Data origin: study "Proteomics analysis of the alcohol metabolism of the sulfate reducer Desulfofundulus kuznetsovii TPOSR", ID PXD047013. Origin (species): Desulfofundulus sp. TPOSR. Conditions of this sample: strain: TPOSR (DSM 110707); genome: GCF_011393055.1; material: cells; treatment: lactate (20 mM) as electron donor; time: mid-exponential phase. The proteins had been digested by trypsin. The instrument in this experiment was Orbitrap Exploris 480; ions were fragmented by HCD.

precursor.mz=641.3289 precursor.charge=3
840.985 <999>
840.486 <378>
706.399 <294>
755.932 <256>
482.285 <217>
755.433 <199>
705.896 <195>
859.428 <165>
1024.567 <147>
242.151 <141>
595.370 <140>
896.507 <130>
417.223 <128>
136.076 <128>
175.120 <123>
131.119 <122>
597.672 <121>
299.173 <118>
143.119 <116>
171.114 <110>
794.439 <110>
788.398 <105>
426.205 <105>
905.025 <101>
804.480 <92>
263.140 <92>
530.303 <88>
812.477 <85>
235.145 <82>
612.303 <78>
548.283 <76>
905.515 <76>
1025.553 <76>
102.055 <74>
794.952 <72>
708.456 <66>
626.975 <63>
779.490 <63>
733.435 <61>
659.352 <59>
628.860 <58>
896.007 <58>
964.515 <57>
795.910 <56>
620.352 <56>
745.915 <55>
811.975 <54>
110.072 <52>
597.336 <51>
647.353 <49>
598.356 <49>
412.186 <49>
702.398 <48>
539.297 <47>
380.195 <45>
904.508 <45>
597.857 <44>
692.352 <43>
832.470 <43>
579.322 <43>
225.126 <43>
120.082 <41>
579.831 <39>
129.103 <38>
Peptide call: VYYIPANELAEELGNAR (99%)
PTMs: none | Molecular formula: C86H132N22O28 | Error: +3.5 ppm | Explained intensity: 18% | From protein: 2-oxoglutarate ferredoxin oxidoreductase subunit gamma (SAMN02745219_02232, A0A1M6I7J1) | Neutral mass: 1920.965 Da | Order taken from the database: V1-Y2, P5-L9, G14-A16
Peaks accounted for: 102.055: imm(E), 136.076: imm(Y), 175.120: y1, 235.145: a2, 263.140: b2, 417.223: y4, 426.205: b3, 530.303: y5, 539.297: b4, 659.352: y6, 692.352: y13^2, 788.398: y7, 859.428: y8
Further peaks fit a co-eluting peptide: SGIGYALQVAFR, 2+, precursor 641.36. Ions: 620.352: y5, 733.435: y6, 804.480: y7, 1024.567: y9